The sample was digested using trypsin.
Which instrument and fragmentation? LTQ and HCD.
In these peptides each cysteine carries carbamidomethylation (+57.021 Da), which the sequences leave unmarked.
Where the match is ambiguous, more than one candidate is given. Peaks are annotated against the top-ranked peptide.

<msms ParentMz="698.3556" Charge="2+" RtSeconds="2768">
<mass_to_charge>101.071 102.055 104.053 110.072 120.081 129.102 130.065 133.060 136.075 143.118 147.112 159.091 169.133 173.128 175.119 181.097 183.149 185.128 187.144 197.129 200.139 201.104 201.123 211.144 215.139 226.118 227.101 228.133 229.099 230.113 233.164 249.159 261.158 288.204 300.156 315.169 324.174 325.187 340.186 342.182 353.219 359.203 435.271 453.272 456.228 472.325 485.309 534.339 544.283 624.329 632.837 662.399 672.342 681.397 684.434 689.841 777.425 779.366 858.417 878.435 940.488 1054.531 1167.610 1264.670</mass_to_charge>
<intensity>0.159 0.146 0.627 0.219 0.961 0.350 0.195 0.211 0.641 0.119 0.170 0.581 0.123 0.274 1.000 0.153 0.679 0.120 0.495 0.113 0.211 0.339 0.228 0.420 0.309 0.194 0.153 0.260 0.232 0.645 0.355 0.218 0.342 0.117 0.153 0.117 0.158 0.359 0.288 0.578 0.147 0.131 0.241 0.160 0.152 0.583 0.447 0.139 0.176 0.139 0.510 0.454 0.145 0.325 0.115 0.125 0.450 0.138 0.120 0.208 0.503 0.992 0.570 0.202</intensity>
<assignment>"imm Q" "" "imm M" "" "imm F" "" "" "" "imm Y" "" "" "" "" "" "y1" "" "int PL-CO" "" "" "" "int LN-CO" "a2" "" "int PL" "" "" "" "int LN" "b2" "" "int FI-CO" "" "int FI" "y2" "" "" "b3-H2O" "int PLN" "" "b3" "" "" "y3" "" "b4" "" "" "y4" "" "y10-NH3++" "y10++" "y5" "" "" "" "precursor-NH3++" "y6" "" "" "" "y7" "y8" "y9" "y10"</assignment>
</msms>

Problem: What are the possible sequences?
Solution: MPLNYDQVFIR [near certain, 99%]

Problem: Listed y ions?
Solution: y1, y2, y3, y4, y5, y6, y7, y8, y9 and y10.

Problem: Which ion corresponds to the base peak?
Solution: m/z 175.119 is labelled y1, which refers to the last residue (R), charge 1+.

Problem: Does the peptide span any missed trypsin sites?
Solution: There are none.

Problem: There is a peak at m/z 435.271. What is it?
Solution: Peak m/z 435.271 -> y3: the last 3 residues (FIR), charge 1+.